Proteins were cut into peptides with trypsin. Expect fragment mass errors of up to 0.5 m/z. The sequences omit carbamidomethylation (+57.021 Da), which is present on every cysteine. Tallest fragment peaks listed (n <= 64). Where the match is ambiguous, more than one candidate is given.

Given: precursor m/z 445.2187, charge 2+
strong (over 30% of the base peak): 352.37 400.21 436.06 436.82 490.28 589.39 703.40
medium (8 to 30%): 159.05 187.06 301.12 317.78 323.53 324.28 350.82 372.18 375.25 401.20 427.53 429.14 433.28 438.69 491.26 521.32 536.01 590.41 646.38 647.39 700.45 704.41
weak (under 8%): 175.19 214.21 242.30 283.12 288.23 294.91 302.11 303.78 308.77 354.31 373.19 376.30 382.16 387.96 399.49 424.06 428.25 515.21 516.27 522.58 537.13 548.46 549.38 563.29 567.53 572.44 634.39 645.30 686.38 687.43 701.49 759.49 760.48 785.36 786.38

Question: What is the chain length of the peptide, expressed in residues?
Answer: It has 8 residues.

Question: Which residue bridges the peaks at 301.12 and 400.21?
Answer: They sit 99.09 apart, and that matches valine (V) (residue mass 99.07).

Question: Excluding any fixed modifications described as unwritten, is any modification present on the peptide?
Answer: No reportable modification.

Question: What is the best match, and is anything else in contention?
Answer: DANVDSLR - 99%

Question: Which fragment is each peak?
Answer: 159.05 = a2, 175.19 = y1, 187.06 = b2, 283.12 = b3-H2O, 288.23 = y2, 301.12 = b3, 352.37 = y6++, 372.18 = a4, 375.25 = y3, 376.30 = y3 13C, 382.16 = b4-H2O, 400.21 = b4, 401.20 = b4 13C, 436.06 = p-H2O++, 490.28 = y4, 491.26 = y4 13C, 515.21 = b5, 589.39 = y5, 590.41 = y5 13C, 686.38 = y6-NH3, 703.40 = y6, 704.41 = y6 13C